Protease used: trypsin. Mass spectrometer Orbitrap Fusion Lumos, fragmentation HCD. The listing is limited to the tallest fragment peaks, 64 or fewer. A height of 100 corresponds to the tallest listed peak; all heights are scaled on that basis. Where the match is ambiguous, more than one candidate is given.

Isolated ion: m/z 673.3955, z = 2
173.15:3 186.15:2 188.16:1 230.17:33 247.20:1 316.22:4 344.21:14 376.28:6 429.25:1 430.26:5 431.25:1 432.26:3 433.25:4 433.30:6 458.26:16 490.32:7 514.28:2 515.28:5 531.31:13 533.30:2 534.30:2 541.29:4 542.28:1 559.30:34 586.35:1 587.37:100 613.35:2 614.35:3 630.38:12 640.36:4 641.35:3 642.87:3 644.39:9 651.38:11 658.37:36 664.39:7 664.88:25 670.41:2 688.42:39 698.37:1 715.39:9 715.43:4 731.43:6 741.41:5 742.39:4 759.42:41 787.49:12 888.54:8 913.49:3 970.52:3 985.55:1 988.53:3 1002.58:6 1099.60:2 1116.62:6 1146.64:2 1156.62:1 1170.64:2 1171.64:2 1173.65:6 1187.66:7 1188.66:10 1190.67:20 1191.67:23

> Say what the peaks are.
376.28 (y1); 433.30 (y2); 490.32 (y3); 587.37 (y4); 688.42 (y5); 787.49 (y6); 888.54 (y7); 1002.58 (y8); 344.21 (b1); 458.26 (b2); 559.30 (b3); 658.37 (b4); 759.42 (b5); 913.49 (b7); 970.52 (b8); 670.41 (y5-H2O); 985.55 (y8-NH3); 541.29 (b3-H2O); 542.28 (b3-NH3); 640.36 (b4-H2O); 641.35 (b4-NH3); 741.41 (b5-H2O); 742.39 (b5-NH3); 316.22 (a1); 430.26 (a2); 531.31 (a3); 630.38 (a4); 731.43 (a5); 664.39 (parent-H2O²⁺); 664.88 (parent-NH3²⁺); 230.17 (whole tag)

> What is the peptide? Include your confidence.
(+229.16)-NNTVTPGGK(+229.16)
Certainty: 0.99

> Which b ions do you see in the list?
b1, b2, b3, b4, b5, b7 and b8.

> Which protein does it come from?
Large ribosomal subunit protein eL33 (Rpl35a, O55142), residues 55 to 63.